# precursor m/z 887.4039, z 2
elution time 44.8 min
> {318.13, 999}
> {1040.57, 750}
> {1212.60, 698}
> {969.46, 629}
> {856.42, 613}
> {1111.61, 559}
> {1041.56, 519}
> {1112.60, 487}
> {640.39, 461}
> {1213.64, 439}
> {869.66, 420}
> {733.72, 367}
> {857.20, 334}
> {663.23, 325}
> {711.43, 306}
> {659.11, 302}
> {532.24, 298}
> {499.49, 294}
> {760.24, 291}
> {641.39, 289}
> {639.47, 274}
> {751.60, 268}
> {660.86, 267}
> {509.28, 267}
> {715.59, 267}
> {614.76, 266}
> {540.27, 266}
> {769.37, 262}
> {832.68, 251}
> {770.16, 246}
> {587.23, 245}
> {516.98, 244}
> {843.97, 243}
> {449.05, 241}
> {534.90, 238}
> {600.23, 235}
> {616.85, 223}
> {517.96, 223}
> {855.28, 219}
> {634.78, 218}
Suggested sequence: SDDMLTAALSEMGSAFK
P(correct): 99%
Competing matches: -
Modified residues: none
Theoretical neutral mass: 1772.7961 Da
Bond coverage: 11 of 16
Residues whose order the peaks leave open: G13-K17
What each peak is: y(5) = 509.28, y(6) = 640.39, y(7) = 769.37, y(8) = 856.42, y(9) = 969.46, y(10) = 1040.57, y(11) = 1111.61, y(12) = 1212.60, y(16)²⁺ = 843.97, b(3) = 318.13, b(4) = 449.05, b(6) = 663.23, y(10) isotope = 1041.56, y(11) isotope = 1112.60, y(12) isotope = 1213.64

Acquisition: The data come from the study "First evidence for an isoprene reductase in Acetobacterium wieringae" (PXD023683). Pooled cell aggregates bead-beaten, 30 kDa filter washed, FASP with DTT/iodoacetamide and trypsin; nanoLC C18 30 min gradient, Orbitrap Fusion Lumos positive ESI data-dependent acquisition, label-free. Recorded for this sample: organism: enrichment culture (Acetobacterium wieringae and Comamonas sp.); material: cells; medium: H2/bicarbonate minimal medium; treatment: no isoprene; time: 10 days. The sample was digested using trypsin. How were the spectra acquired? On Orbitrap Fusion Lumos, using HCD. Fragment m/z values are accurate only to about 0.5.